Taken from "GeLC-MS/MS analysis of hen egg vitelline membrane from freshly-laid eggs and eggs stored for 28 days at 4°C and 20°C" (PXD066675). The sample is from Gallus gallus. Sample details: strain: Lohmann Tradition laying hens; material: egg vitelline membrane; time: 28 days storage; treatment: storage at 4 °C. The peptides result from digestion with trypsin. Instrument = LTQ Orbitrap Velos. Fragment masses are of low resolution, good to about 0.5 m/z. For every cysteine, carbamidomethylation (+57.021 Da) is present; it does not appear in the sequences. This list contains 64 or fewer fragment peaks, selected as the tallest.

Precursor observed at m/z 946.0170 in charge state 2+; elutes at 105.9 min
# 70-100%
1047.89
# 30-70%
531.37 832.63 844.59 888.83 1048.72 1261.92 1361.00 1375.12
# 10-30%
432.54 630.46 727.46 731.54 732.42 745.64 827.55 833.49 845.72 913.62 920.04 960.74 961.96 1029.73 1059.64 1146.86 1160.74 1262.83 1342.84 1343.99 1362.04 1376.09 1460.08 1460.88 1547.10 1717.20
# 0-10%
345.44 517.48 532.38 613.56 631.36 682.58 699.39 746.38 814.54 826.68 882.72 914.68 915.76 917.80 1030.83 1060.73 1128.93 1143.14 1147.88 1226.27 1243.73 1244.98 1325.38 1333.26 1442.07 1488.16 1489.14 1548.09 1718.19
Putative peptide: AGQFLLDVSQTTVVSGIR, probability 0.99
PTMs: none
Formula: C83H139N23O27
Monoisotopic mass: 1890.0211 Da
Intensity explained: 79%
Bonds covered: 12 of 17
Residues the ladder does not order: A1-F4, T12-V13, G16-I17
Peak assignments: y3 345.44; y4 432.54; y5 531.37; y7 731.54; y8 832.63; y9 960.74; y10 1047.89; y11 1146.86; y12 1261.92; y13 1375.12; y14 1488.16; b5 517.48; b7 745.64; b8 844.59; b10 1059.64; b11 1160.74; b13 1361.00; b14 1460.08; b15 1547.10; b17 1717.20; y10-H2O 1029.73; y11-H2O 1128.93; b7-H2O 727.46; b8-H2O 826.68; b8-NH3 827.55; b9-H2O 913.62; b13-H2O 1342.84; b14-H2O 1442.07; b6-NH3 or y6-NH3 613.56; y6 or b6 630.46; b12-H2O or y12-H2O 1243.73; y5 13C 532.38; y7 13C 732.42; y8 13C 833.49; b8 13C 845.72; y10 13C 1048.72; b10 13C 1060.73; y11 13C 1147.88; y12 13C 1262.83; b13 13C 1362.04; y13 13C 1376.09; y14 13C 1489.14; b15 13C 1548.09; b17 13C 1718.19